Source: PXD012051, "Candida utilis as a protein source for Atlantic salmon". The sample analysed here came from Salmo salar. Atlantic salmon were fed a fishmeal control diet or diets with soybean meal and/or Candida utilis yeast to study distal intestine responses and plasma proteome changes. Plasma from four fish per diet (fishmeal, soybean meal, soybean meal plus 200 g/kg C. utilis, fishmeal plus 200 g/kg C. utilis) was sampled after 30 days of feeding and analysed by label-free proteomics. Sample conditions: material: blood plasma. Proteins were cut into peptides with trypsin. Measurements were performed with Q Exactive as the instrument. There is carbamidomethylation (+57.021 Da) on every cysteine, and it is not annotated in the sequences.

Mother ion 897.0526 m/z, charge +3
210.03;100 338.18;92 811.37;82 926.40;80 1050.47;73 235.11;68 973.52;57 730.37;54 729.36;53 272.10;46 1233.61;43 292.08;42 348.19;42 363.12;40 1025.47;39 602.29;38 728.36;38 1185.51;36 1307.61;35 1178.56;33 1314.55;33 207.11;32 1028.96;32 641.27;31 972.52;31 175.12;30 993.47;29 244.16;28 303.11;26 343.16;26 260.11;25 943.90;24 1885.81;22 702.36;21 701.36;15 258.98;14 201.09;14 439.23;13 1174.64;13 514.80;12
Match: MCAAEAAVSDDNFEKSMMVYYTR (confidence 90%)
PTMs: only the fixed ones
Molecular formula: C113H173N29O39S4
Calculated monoisotopic mass: 2688.1328 Da
Error: +1.2 ppm
Intensity explained: 25%
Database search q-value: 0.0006
Measured neutral mass: 2688.136 Da
Residues the ladder does not order: M1-C2, A4-V8, S9-F13, S16-M18, Y21-T22
Identified fragments: y1 = 175.12, y3 = 439.23, y4 = 602.29, y5 = 701.36, y8 = 1050.47, y9 = 1178.56, y10 = 1307.61, y15 = 1885.81, b2 = 292.08, b3 = 363.12, internal-CAA = 303.11, internal-AAEA = 343.16